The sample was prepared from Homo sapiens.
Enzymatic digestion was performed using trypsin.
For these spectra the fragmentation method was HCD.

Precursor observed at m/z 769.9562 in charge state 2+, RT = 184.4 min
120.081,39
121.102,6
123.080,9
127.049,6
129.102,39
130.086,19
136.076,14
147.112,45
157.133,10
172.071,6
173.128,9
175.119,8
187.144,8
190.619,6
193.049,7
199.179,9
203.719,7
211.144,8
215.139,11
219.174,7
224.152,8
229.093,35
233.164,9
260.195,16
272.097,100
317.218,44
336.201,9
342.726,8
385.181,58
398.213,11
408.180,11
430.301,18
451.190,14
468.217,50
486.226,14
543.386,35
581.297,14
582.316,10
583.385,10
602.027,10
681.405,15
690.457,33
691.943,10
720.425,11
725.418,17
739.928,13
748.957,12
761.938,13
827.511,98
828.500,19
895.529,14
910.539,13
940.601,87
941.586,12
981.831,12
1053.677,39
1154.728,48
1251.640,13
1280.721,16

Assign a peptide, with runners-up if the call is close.
(+43.01)-GGNLTLLHFLLGLK
Match probability: 0.99

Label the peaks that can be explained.
147.112 [y(1)], 260.195 [y(2)], 317.218 [y(3)], 430.301 [y(4)], 543.386 [y(5)], 690.457 [y(6)], 827.511 [y(7)], 940.601 [y(8)], 1053.677 [y(9)], 1154.728 [y(10)], 272.097 [b(3)], 385.181 [b(4)], 486.226 [b(5)], 129.102 [y(1)-H2O], 130.086 [y(1)-NH3], 468.217 [b(5)-H2O], 581.297 [b(6)-H2O], 172.071 [int. GN], 187.144 [int. LT-CO], 215.139 [int. LT], 120.081 [imm F]